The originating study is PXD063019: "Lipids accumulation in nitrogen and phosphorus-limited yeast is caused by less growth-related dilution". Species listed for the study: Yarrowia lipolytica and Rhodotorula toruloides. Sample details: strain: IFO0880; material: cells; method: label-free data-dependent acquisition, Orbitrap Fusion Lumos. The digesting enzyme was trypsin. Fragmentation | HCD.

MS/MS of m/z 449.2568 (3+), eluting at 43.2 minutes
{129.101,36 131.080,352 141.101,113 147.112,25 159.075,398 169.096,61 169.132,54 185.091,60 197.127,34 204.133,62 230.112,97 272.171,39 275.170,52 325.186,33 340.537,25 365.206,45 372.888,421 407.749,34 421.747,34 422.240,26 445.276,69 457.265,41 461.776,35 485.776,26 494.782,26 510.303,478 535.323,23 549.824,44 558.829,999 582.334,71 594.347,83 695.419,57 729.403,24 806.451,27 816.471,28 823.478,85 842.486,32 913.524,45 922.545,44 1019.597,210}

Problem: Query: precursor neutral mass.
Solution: Computed: 1344.749 Da. Method: (m/z − 1.00728) × 3.

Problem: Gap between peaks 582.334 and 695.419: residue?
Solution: Taking the difference yields 113.085, in agreement with leucine or isoleucine (L/I), residue mass 113.084.

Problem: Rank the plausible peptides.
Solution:
  SAAPPVQLHGLAGK (prob. 99%)

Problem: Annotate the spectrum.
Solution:
ion	m/z
y1-H2O	129.101
a2	131.080
AP-CO internal	141.101
y1	147.112
b2	159.075
AP internal	169.096
PV-CO internal	169.132
PV internal	197.127
y2	204.133
b3	230.112
y3	275.170
PVQ internal	325.186
y11^3+	372.888
PPVQ internal	422.240
y5	445.276
y9^2+	461.776
y10^2+	510.303
PPVQL internal	535.323
y11^2+	558.829
y6	582.334
y12^2+	594.347
y7	695.419
y8-NH3	806.451
y8	823.478
y9	922.545
y10	1019.597